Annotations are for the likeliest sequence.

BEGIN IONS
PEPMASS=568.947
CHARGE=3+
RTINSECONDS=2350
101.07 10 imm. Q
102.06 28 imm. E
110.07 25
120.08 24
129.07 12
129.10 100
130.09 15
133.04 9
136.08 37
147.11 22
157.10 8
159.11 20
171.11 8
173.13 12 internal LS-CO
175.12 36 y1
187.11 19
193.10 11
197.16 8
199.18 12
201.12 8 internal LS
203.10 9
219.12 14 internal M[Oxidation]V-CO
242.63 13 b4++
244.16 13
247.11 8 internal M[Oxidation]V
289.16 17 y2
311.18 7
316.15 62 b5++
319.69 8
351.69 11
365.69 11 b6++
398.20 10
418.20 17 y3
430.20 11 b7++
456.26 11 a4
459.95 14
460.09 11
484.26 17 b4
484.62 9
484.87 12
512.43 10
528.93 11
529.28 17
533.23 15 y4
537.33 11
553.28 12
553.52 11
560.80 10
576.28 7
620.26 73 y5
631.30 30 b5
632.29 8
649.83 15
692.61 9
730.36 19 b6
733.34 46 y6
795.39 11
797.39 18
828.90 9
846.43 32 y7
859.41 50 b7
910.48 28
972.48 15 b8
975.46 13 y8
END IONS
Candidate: RAQQM[Oxidation]VEILSDENR, probability 0.99
Modified residues: oxidation on M5; Cleavages seen: 10 of 13; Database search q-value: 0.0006; From protein: Angiomotin (AMOT, Q4VCS5); Protein positions: 433-446; Neutral mass: 1703.819 Da; Specificity: one end was not made by the enzyme; Residues the ladder does not order: R1-Q4

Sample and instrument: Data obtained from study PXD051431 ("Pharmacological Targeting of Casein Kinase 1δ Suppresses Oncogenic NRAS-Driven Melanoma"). The sample analysed here came from Homo sapiens. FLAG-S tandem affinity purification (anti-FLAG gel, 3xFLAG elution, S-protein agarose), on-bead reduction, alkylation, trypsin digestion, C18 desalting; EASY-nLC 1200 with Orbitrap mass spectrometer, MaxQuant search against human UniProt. Sample details: material: cells; treatment: bait: FLAG-S-USP46; extract: tandem affinity purification (anti-FLAG then S-protein). Cleavage enzyme: trypsin. Instrument: Q Exactive (fragmentation by HCD).